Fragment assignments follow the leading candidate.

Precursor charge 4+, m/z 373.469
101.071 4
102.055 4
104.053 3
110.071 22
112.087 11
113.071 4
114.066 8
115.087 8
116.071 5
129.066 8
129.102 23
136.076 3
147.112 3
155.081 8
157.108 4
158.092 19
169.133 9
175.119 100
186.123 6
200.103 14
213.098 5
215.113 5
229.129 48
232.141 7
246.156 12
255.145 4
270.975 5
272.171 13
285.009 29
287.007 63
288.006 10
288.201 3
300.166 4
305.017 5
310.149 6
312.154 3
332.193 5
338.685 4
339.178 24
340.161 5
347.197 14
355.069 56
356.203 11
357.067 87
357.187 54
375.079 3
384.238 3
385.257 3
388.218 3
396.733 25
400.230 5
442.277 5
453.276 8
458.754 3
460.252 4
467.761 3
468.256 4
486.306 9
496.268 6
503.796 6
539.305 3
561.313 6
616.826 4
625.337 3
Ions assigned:
101.07 → Imm-Q
110.07 → Imm-H
112.09 → Imm-R-NH3
157.11 → y1-H2O
158.09 → y1-NH3
175.12 → y1
338.69 → y5-NH3++
347.20 → y5++
388.22 → y6-NH3++
396.73 → y6++
400.23 → y3
453.28 → y7++
503.80 → y8++
539.31 → y4-NH3
561.31 → y9++
616.83 → y10-NH3++
625.34 → y10++
Match: IKQDTIVHRPQR (firm, 99%)
Modifications: none; Formula: C64H111N23O18; Calculated mass: 1489.8477 Da; Intensity explained: 28%; Precursor neutral mass: 1489.847 Da

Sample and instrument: Digestion enzyme: trypsin. Instrument: Q Exactive HF; fragmentation: HCD.